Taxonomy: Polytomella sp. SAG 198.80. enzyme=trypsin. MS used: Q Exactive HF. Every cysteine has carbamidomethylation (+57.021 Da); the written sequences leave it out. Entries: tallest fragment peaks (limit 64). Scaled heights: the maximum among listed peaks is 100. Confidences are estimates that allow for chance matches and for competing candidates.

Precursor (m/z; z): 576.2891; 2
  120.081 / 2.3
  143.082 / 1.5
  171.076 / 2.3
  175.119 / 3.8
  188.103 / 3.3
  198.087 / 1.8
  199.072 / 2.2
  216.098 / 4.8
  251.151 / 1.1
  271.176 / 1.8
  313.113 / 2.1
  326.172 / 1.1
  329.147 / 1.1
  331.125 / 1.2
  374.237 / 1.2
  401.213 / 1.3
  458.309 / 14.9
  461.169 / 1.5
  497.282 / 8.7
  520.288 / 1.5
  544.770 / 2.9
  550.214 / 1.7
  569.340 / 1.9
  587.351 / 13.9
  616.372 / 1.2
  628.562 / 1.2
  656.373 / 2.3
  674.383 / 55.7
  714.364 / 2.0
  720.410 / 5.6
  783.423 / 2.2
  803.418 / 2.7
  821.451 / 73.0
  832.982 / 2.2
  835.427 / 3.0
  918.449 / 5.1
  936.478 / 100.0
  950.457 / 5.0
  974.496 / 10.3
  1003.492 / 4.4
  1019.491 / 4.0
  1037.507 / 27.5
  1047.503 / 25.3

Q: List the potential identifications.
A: {"NTDFSEAVLR": "99%"}

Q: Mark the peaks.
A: 120.081 = immonium F; 175.119 = y1; 188.103 = a2; 198.087 = b2-18; 199.072 = b2-17; 216.098 = b2; 271.176 = y2-17; 313.113 = b3-18; 331.125 = b3; 458.309 = y4; 461.169 = b4-17; 569.340 = y5-18; 587.351 = y5; 656.373 = y6-18; 674.383 = y6; 821.451 = y7; 936.478 = y8

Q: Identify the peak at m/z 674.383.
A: m/z 674.383: y6, the last 6 residues (SEAVLR), charge 1+.

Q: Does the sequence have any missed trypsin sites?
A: Zero missed sites.